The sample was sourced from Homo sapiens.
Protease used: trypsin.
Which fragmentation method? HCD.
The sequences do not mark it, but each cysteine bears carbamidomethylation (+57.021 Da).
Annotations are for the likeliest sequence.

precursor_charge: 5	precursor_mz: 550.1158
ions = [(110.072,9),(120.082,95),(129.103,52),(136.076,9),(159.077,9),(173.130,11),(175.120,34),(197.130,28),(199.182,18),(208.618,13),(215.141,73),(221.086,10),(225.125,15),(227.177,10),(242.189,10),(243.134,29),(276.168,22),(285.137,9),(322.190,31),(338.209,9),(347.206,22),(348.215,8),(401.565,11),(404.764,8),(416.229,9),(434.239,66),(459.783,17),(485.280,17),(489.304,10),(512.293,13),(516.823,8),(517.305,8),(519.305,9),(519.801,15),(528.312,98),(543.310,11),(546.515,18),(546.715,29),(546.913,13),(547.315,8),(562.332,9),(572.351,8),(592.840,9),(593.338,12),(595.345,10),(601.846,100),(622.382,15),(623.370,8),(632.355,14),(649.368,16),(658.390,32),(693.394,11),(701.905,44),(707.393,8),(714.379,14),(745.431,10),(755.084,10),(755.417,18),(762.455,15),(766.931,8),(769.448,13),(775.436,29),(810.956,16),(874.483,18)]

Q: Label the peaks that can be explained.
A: immonium H 110.072, immonium F 120.082, int. SA 159.077, y1 175.120, int. LL-28 199.182, y4-18^2+ 208.618, a2 215.141, b2-18 225.125, int. LL 227.177, int. LK 242.189, b2 243.134, y2 276.168, int. FH 285.137, b3-18 338.209, y3 347.206, y10^3+ 401.565, y4-18 416.229, y4 434.239, y8^2+ 459.783, b8-18^2+ 489.304, y9-18^2+ 519.305, y9-17^2+ 519.801, y9^2+ 528.312, p-18^5+ 546.515, p-17^5+ 546.715, p-17^5+ 13C 546.913, y5 562.332, y10-18^2+ 592.840, y10-17^2+ 593.338, y10^2+ 601.846, y6 649.368, y11^2+ 658.390, y12-17^2+ 693.394, y12^2+ 701.905, b12-18^2+ 707.393, y7-17 745.431, y19^3+ 755.084, y19^3+ 13C 755.417, y7 762.455, y13-17^2+ 766.931, y13^2+ 775.436, y14^2+ 810.956

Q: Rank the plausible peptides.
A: ELLKLRNQMAFSLFHRISKSATR
Reliability: confident, 99%
Could also be: none found